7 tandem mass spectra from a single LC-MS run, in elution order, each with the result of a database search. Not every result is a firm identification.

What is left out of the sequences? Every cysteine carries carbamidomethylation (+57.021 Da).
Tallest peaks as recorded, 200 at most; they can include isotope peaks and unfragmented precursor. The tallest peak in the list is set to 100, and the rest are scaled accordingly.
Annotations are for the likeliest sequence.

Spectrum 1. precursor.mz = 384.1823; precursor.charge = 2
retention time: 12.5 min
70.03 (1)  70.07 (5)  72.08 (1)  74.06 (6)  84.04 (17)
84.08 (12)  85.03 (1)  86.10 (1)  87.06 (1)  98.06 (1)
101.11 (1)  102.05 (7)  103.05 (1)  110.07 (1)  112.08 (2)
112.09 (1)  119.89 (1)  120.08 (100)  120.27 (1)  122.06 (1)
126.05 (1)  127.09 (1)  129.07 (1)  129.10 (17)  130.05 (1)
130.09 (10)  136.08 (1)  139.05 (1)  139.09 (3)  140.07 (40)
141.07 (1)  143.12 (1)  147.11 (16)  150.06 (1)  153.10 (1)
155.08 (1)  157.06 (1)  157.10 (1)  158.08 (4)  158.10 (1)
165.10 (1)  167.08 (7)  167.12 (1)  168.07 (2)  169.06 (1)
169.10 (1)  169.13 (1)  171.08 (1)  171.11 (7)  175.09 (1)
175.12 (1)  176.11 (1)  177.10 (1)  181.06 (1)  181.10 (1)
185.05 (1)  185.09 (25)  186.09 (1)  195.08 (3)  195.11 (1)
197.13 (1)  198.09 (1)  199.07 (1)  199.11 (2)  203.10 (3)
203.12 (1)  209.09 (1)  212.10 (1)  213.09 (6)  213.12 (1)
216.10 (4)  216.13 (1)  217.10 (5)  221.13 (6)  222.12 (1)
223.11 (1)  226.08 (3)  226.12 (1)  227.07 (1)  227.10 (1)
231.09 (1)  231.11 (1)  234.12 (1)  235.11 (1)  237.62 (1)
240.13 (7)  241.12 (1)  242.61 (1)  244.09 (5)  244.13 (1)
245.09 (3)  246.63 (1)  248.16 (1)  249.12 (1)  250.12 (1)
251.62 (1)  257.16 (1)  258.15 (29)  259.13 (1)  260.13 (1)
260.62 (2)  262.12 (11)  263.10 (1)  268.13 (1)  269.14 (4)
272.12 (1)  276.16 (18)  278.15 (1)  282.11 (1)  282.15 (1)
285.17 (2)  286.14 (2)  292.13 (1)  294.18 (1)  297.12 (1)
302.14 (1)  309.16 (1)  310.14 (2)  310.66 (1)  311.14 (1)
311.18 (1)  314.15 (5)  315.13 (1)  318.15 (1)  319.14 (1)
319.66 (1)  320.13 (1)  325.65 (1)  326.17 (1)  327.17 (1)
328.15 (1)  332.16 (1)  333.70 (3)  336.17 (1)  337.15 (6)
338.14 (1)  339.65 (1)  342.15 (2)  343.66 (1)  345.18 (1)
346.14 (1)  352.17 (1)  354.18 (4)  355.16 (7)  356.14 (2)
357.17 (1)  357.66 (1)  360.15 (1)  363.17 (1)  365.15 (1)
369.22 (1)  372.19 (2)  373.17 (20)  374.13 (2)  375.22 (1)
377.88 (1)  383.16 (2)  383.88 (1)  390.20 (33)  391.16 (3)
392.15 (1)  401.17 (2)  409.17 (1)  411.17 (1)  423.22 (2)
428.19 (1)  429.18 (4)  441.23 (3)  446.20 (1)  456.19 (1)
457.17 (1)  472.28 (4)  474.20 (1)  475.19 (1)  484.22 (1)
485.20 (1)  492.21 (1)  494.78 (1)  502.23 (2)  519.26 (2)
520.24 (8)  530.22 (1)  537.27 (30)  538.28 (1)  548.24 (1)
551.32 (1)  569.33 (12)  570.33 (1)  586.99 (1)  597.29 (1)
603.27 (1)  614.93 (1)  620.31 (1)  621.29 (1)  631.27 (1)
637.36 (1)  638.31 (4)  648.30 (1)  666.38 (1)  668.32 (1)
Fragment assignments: nothing assigned
Putative peptide: unknown

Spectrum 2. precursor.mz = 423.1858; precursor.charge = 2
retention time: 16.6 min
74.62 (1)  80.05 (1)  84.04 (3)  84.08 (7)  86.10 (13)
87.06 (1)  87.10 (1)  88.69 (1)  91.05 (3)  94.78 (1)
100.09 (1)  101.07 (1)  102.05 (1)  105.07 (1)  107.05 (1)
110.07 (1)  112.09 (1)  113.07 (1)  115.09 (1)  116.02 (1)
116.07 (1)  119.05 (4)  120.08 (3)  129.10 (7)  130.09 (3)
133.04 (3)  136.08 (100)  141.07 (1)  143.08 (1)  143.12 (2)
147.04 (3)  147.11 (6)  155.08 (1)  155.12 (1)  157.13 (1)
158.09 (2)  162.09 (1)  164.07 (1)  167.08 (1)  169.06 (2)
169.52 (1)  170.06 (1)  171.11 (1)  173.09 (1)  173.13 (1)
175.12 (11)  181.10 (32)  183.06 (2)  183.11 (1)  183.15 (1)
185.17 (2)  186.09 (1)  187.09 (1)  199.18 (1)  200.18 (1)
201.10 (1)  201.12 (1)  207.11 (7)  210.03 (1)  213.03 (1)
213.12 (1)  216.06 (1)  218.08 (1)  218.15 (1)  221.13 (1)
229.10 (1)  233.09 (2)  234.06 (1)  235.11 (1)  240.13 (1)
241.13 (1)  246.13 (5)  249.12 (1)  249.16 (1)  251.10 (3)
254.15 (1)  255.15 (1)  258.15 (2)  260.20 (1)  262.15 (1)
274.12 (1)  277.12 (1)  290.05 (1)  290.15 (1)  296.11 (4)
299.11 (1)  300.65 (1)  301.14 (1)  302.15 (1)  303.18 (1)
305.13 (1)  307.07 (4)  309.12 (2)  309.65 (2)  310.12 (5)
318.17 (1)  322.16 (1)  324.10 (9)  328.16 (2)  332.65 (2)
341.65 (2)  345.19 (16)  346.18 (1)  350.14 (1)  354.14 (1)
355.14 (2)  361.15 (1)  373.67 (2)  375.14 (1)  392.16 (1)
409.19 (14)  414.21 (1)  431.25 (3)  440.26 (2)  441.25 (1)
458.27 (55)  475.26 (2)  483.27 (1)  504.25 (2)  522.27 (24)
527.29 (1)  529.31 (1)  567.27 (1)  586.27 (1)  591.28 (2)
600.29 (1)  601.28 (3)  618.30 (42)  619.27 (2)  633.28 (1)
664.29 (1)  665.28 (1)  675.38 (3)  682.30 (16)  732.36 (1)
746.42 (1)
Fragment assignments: nothing assigned
Putative peptide: no confident match

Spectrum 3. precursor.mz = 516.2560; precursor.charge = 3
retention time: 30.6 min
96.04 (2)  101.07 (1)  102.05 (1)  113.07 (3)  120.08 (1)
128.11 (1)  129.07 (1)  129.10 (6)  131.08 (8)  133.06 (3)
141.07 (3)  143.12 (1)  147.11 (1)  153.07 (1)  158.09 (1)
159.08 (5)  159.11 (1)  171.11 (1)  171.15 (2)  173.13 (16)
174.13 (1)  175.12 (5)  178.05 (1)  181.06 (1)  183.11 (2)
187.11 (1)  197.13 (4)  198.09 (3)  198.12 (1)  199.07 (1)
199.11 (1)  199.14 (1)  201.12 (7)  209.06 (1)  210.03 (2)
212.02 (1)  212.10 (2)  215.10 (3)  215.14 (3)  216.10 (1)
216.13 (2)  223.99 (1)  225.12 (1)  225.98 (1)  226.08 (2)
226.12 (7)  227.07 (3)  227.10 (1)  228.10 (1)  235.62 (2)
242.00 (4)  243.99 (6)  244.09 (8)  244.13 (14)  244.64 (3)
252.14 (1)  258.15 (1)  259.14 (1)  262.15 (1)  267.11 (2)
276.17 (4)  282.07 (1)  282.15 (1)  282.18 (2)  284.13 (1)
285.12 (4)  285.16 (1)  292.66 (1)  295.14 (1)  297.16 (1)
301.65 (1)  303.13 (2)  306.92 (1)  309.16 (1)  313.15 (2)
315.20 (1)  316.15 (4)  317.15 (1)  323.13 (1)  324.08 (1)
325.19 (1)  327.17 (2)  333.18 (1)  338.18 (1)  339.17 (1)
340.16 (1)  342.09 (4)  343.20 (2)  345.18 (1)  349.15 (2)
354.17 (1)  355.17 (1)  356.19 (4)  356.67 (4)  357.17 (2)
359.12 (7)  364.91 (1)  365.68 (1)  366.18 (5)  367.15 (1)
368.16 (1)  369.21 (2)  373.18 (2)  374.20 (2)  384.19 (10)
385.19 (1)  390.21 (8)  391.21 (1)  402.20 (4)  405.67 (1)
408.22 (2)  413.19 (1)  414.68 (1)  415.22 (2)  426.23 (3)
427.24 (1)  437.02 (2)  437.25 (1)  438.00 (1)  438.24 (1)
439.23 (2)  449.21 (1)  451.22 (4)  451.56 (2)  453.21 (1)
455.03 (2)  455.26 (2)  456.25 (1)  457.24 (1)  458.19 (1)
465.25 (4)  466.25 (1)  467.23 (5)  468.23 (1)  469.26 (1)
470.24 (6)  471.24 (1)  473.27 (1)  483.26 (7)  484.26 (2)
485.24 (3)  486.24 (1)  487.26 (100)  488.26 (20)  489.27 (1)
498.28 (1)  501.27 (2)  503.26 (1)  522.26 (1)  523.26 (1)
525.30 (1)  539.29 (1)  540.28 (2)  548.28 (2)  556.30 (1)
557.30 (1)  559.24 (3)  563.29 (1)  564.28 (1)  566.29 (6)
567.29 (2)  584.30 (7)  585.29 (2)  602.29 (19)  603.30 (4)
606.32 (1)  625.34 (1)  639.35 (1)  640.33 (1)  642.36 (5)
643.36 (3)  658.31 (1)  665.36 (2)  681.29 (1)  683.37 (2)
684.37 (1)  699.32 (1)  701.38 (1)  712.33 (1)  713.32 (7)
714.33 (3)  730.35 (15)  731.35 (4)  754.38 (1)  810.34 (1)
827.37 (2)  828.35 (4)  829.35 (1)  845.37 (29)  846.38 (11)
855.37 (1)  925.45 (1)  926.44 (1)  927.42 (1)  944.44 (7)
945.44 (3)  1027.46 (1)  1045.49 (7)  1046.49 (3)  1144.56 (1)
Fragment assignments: nothing assigned
Putative peptide: no reliable match
Several fragments fit a peptide of similar m/z: GTGSVVTVDQDPNTR/3 at m/z 515.92, with 159.08 (b2) | 175.12 (y1) | 216.10 (b3) | 276.17 (y2) | 303.13 (b4) | 390.21 (y3) | 402.20 (b5) | 487.26 (y4) | 501.27 (b6) | 602.29 (y5) | 701.38 (b8) | 730.35 (y6) | 845.37 (y7) | 944.44 (y8) | 1045.49 (y9) | 1144.56 (y10)

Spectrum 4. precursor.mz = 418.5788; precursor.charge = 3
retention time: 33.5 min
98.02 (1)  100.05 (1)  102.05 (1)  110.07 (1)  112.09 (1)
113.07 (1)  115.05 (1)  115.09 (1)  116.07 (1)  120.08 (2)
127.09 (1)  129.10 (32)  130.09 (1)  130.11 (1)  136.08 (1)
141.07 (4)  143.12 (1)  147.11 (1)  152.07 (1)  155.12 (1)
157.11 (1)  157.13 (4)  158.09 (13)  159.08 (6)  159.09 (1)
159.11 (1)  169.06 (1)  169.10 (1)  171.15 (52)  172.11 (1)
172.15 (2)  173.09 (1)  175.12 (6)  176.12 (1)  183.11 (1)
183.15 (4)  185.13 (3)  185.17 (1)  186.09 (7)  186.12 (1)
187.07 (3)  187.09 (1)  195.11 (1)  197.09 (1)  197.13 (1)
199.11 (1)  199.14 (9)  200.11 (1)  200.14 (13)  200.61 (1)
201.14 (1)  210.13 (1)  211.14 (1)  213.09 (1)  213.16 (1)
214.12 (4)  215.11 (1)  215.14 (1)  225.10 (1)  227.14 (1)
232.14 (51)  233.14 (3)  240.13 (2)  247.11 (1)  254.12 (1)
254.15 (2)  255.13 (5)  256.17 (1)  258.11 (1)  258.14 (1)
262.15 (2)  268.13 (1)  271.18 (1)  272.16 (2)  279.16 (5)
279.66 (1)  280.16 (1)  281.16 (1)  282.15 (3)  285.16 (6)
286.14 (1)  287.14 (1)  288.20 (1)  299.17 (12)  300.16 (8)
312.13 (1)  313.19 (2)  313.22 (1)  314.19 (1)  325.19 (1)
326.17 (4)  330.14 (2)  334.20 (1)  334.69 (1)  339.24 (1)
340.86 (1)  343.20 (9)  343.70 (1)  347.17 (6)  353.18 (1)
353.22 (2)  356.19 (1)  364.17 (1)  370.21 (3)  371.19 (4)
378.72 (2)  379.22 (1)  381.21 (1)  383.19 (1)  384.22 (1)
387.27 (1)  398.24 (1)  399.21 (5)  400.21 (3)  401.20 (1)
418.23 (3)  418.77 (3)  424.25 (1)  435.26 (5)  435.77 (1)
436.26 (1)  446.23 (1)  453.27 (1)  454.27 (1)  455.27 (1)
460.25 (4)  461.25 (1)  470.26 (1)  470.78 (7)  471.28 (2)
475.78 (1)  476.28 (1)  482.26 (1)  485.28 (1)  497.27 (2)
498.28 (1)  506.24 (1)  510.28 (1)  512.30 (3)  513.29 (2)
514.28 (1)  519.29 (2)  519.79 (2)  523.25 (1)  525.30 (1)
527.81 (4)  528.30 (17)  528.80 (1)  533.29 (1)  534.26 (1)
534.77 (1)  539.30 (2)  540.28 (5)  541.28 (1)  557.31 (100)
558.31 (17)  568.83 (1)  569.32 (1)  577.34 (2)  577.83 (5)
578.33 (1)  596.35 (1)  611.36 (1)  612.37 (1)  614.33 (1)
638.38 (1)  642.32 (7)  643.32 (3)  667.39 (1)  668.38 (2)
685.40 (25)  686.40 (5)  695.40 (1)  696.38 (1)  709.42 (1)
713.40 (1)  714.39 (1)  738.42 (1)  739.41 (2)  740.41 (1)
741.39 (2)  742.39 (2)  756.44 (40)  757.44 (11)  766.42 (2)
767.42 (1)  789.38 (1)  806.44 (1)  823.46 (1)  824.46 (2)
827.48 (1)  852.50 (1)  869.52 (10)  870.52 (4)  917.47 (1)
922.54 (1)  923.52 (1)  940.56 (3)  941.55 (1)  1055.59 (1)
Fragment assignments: nothing assigned
Putative peptide: none found
Several fragments fit a peptide of similar m/z: VVNALAKPIDGR/3 at m/z 418.25, with 175.12 (y1) | 199.14 (b2) | 232.14 (y2) | 313.19 (b3) | 347.17 (y3) | 384.22 (b4) | 460.25 (y4) | 557.31 (y5) | 685.40 (y6) | 756.44 (y7) | 869.52 (y8) | 940.56 (y9)

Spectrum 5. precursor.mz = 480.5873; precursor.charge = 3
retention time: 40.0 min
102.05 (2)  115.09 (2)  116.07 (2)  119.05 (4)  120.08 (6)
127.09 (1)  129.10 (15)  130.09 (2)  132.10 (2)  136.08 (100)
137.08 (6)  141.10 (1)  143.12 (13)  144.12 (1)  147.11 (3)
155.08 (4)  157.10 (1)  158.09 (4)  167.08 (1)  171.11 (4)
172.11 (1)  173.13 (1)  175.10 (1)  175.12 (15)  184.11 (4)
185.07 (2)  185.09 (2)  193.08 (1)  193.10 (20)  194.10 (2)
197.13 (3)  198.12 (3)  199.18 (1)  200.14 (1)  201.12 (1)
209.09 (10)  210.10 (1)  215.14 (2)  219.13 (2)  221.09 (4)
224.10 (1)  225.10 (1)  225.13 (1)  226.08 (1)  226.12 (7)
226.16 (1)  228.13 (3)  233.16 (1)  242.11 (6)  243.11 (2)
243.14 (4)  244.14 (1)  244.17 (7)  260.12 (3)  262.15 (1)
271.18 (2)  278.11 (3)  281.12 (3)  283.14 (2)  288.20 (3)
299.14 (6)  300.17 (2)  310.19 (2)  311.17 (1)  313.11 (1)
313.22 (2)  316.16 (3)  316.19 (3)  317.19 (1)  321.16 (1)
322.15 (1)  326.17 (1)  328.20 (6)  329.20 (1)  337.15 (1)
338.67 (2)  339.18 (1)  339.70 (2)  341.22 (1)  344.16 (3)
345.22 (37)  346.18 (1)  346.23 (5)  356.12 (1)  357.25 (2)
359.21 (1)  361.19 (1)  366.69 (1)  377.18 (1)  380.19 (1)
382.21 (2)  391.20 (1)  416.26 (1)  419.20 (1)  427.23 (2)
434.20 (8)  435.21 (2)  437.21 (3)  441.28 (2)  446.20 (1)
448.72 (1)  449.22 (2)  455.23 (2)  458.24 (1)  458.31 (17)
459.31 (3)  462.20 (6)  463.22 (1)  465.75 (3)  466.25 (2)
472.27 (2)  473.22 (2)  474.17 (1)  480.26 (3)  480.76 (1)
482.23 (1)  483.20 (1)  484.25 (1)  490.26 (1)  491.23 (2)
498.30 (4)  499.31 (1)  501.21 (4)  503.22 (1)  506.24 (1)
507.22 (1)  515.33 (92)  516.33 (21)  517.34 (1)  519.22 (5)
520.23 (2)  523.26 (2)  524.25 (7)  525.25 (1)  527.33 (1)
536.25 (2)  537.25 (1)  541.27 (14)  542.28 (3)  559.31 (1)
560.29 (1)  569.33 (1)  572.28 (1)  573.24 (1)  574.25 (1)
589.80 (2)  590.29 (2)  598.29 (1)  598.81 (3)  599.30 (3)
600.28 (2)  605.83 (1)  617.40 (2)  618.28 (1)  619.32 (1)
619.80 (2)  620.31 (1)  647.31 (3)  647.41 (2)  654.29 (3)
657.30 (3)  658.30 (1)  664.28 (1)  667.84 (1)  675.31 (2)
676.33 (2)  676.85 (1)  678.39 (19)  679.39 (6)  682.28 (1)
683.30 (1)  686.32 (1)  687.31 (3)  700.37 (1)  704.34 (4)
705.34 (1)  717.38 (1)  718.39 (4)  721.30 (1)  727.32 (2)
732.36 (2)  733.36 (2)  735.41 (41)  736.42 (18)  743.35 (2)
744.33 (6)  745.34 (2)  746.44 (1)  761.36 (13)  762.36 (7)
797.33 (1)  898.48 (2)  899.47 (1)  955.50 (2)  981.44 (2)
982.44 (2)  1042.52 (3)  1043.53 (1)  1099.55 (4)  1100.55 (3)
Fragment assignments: nothing assigned
Putative peptide: unassigned
Several fragments fit a peptide of similar m/z: NKPGSGYGYGLGIR/3 at m/z 480.25, with 175.12 (y1) | 243.14 (b2) | 288.20 (y2) | 345.22 (y3) | 458.31 (y4) | 484.25 (b5) | 515.33 (y5) | 541.27 (b6) | 678.39 (y6) | 704.34 (b7) | 735.41 (y7) | 761.36 (b8) | 898.48 (y8) | 955.50 (y9) | 981.44 (b10) | 1099.55 (y11)

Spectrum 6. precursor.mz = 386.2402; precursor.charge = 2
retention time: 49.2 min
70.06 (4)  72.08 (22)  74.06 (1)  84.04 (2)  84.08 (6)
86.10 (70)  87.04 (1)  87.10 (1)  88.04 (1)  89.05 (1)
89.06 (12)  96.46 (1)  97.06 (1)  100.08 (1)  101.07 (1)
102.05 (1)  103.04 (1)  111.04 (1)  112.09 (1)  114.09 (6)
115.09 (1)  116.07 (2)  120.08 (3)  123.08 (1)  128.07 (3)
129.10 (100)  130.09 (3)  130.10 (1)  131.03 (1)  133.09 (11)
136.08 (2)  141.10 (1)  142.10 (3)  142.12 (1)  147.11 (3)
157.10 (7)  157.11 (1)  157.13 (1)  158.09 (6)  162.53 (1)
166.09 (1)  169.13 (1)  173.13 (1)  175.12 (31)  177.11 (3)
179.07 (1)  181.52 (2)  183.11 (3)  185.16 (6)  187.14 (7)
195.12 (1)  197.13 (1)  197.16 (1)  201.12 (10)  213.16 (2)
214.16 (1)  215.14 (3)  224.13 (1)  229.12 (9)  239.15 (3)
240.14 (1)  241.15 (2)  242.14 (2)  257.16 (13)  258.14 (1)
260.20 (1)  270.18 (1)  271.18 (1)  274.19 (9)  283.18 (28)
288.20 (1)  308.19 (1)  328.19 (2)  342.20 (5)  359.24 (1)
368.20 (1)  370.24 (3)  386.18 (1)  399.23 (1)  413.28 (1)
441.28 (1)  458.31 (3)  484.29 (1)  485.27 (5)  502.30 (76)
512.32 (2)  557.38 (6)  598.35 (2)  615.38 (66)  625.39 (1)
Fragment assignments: nothing assigned
Putative peptide: no confident match

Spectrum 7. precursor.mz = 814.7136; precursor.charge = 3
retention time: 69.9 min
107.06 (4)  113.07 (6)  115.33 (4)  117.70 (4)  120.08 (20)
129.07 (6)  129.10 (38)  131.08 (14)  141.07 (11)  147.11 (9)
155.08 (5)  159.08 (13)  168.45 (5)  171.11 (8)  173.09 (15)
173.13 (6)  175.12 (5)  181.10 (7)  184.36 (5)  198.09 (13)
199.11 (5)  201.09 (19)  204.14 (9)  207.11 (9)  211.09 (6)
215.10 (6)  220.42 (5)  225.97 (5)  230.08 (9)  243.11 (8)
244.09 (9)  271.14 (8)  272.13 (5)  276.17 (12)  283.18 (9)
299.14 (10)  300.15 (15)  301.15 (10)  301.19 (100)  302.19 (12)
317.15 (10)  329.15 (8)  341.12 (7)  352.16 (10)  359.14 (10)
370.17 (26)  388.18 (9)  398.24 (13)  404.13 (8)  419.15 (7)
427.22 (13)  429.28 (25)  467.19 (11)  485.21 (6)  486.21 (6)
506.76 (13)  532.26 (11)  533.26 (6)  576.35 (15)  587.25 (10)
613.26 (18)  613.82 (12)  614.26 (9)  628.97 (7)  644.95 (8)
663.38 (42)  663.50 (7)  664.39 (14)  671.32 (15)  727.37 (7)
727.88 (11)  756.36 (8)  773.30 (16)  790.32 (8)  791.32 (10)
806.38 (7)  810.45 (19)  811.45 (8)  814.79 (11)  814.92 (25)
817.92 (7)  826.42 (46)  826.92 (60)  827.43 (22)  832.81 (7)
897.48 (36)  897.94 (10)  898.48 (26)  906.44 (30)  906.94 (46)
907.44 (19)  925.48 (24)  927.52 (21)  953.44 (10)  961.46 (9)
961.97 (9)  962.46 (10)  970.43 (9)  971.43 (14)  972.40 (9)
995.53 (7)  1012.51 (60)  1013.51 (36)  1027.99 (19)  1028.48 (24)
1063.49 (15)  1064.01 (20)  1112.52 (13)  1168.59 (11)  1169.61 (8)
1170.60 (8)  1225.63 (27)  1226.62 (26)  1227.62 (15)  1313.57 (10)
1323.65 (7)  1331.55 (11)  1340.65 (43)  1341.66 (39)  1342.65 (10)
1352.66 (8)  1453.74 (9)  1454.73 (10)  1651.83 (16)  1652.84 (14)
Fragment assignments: nothing assigned
Putative peptide: not identified
Several fragments fit a peptide of similar m/z: GTGTANQCPTIDGGVDSFSFKPGK/3 at m/z 814.39, with 147.11 (y1) | 159.08 (b2) | 204.14 (y2) | 301.19 (y3) | 317.15 (b4) | 388.18 (b5) | 429.28 (y4) | 576.35 (y5) | 663.38 (y6) | 790.32 (b8) | 810.45 (y7) | 897.48 (y8) | 1012.51 (y9) | 1340.65 (y13) | 1453.74 (y14) | 1651.83 (y16)

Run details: This sample is of Lathyrus oleraceus origin. The proteins underwent trypsin digestion. Spectra from Orbitrap Eclipse.